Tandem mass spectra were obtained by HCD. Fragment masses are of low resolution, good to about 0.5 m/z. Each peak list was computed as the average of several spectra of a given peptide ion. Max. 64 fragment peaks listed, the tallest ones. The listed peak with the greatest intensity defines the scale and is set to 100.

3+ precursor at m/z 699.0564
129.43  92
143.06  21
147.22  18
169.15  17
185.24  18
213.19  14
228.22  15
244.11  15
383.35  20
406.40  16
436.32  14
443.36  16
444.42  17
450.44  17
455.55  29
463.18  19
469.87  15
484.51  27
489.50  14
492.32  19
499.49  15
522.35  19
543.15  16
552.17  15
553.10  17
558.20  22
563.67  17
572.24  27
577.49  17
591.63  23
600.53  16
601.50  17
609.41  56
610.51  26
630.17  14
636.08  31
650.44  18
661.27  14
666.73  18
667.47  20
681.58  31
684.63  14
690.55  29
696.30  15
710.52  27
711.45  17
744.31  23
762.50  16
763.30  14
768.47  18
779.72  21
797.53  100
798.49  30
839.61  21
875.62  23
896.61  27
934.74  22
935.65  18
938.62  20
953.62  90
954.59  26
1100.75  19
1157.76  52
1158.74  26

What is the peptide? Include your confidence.
KVTDKPVAVGFGVSTPEHVK
Probability correct: 99%

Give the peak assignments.
y1	147.22
b2 or y2-H2O	228.22
y3	383.35
b4	444.42
b9++	469.87
b10-H2O++	489.50
b12-H2O++	591.63
b12++	600.53
y5	609.41
y5 13C	610.51
b14-H2O++	684.63
y6	710.52
b15++	744.31
y15++	762.50
b7	768.47
y7	797.53
y7 13C	798.49
b8	839.61
y8	896.61
y18++	934.74
b9	938.62
y9	953.62
y9 13C	954.59
y10	1100.75
y11	1157.76
y11 13C	1158.74

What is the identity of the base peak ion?
m/z 797.53 is assigned as y7, that is, the last 7 residues (STPEHVK), charge 1+.